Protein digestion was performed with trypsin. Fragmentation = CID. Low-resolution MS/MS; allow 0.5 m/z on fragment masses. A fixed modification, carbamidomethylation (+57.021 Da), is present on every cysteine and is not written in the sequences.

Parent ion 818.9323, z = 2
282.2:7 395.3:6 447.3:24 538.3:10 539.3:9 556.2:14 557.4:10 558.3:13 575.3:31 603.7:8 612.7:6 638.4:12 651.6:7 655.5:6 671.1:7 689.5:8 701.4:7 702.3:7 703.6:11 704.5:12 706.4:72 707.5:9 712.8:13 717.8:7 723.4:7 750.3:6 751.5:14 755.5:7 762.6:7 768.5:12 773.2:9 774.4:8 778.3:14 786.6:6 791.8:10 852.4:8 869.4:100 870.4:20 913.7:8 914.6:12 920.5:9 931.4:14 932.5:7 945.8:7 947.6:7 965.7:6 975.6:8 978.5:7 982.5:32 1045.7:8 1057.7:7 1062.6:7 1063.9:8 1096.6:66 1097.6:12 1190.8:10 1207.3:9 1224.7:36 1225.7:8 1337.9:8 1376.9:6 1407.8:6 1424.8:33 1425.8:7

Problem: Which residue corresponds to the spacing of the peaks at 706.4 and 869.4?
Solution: The residue matching the gap of 163.0 is tyrosine (Y), residue mass 163.1.

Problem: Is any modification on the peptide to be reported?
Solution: Nope.

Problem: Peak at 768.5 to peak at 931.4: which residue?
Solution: With a residue mass of 163.1, tyrosine (Y) matches the gap of 162.9.

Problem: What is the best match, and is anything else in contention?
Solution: LVSLQNLYMQWNK (0.99)

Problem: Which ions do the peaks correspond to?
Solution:
b_3-H2O	282.2
b_4-H2O	395.3
y_3	447.3
y_4-NH3	558.3
y_4	575.3
b_6-NH3	638.4
b_6	655.5
y_5	706.4
y_5 13C	707.5
y_11²⁺	712.8
b_7-NH3	751.5
y_12²⁺	762.6
b_7	768.5
y_6-NH3	852.4
y_6	869.4
y_6 13C	870.4
b_8-NH3	914.6
b_8	931.4
b_8 13C	932.5
y_7	982.5
b_9	1062.6
y_8	1096.6
y_8 13C	1097.6
b_10	1190.8
y_9	1224.7
y_9 13C	1225.7
y_10	1337.9
b_11	1376.9
y_11-NH3	1407.8
y_11	1424.8
y_11 13C	1425.8

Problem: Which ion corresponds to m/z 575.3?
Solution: That peak, m/z 575.3, is y_4: the last 4 residues (QWNK), charge 1+.

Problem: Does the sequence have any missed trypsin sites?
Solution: None were missed.

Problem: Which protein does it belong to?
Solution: Leucine-rich repeat transmembrane neuronal protein 3 (Lrrtm3, Q8BZ81, Mus musculus), residues 228 to 240 (shared; other genes: 1).